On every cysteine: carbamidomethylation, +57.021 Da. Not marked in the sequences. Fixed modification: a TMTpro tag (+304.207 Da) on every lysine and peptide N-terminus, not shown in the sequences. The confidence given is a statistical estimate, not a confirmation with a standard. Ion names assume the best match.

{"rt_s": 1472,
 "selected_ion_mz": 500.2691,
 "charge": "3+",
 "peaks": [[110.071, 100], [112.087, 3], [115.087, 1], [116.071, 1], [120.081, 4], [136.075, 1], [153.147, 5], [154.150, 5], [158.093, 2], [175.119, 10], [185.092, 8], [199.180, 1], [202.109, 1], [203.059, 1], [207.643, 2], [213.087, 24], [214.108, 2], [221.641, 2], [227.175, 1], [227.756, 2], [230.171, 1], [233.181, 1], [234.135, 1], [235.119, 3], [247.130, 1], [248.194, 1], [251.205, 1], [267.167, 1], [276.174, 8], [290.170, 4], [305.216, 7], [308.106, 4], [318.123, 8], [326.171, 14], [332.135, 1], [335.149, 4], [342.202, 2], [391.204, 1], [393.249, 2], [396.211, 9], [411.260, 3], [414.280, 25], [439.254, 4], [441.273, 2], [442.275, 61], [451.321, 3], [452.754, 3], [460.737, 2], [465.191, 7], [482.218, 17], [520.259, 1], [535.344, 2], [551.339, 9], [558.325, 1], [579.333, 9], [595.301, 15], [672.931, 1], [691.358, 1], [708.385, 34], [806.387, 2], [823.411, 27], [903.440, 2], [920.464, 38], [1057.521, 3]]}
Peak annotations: y1 +R at 175.119; y2 +C at 335.149; y3 +F at 482.218; y4 +I at 595.301; y5 +L at 708.385; y6 +D at 823.411; y7 +P at 920.464; y7^2 at 460.737; y8 +H at 1057.521; b1 +H at 442.275; b1^2 at 221.641; b2 +H at 579.333; b2^2 at 290.170; b4^2 +PD at 396.211; b5^2 +L at 452.754; y1-NH3 at 158.093; y2-NH3 at 318.123; y3-NH3 at 465.191; y5-NH3 at 691.358; y6-NH3 at 806.387; y7-NH3 at 903.440; y8-H2O^2 at 520.259; a1 at 414.280; a2 at 551.339; int(PD-CO) at 185.092; int(LI-CO) at 199.180; int(PD) at 213.087; int(LI) at 227.175; int(HP) at 235.119; int(FC) at 308.106; int(PDL) at 326.171; int(DLI) at 342.202; int(PDLI) at 439.254; H immonium at 110.071; R-NH3 immonium at 112.087; F immonium at 120.081; tag ion at 305.216
Ranking:
- HHPDLIFCR (very high)
Elemental formula: C61[13C]7H104N18[15N]2O16S; Calculated mass: 1497.7835 Da; Mass error: +1.3 ppm; Backbone bonds with an ion: 8 of 8; Taxon: Homo sapiens; Measured neutral mass: 1497.785 Da; Order taken from the database: none

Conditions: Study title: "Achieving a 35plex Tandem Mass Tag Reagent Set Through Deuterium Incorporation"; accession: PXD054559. The sample was taken from Homo sapiens. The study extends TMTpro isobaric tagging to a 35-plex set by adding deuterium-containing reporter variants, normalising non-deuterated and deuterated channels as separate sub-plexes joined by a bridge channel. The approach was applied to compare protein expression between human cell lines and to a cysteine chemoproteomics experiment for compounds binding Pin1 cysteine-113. The sample: material: cells. The proteins underwent trypsin digestion. Method used for fragmentation: HCD.